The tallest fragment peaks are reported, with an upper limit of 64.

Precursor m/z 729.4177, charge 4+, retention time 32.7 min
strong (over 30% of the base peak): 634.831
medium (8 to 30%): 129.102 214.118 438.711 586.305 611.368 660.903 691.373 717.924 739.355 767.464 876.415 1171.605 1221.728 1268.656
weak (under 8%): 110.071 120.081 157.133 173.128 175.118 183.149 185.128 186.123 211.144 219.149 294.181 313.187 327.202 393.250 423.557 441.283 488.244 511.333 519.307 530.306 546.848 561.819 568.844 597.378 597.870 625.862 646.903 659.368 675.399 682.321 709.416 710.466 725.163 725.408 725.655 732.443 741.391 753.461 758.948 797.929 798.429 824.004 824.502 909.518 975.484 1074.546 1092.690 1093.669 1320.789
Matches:
1. ALKQLRPLTAEVNVLPPVVHGSAMFAR (firm)
Mods: none; Theoretical neutral mass: 2913.6375 Da; Error: +1.4 ppm; Explained intensity: 86%; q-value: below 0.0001; Source protein: Polyribonucleotide nucleotidyltransferase (pnp, B2UNA9); Location: 319-345; Protein's organism: Akkermansia muciniphila; Precursor neutral mass: 2913.642 Da; Residues whose order the peaks leave open: A1-L2, K3-Q4, L5-R6, P7-T9, G21-A26
Peaks accounted for: 634.831: y12^2, 717.924: b13^2, 1268.656: y12, 611.368: b11^2, 739.355: y7, 876.415: y8, 691.373: y13^2, 767.464: b14^2, 1171.605: y11, 660.903: b12^2, 214.118: internal-VN, 438.711: y8^2, 586.305: y11^2, 1221.728: b11, 157.133: a2, 393.250: internal-PPVV, 975.484: y9, 294.181: internal-PPV, 798.429: y15^2 isotope, 725.408: prec-17^4 isotope, 110.071: imm(H), 710.466: b6, 824.502: b15^2 isotope, 186.123: internal-VN-28, 546.848: b10^2, 824.004: b15^2, 797.929: y15^2, 709.416: b13-17^2, 183.149: internal-PL-28, 211.144: internal-PL, 488.244: y9^2, 313.187: internal-VNV, 725.655: prec-17^4 2nd isotope, 441.283: b4, 758.948: b14-17^2, 120.081: imm(F), 1092.690: b10, 327.202: internal-NVL, 185.128: b2, 1074.546: y10, 1320.789: b12, 423.557: y12^3, 530.306: internal-PPVVH, 725.163: prec-17^4, 511.333: b9^2, 175.118: y1

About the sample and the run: Sampled organism(s): Akkermansia muciniphila ATCC BAA-835. Sample conditions: strain: MucT (ATCC BAA-835); material: cells; medium: basal medium; treatment: vehicle control; time: 21 h. The proteins were cleaved with trypsin. These are HCD spectra acquired on Orbitrap Exploris 480.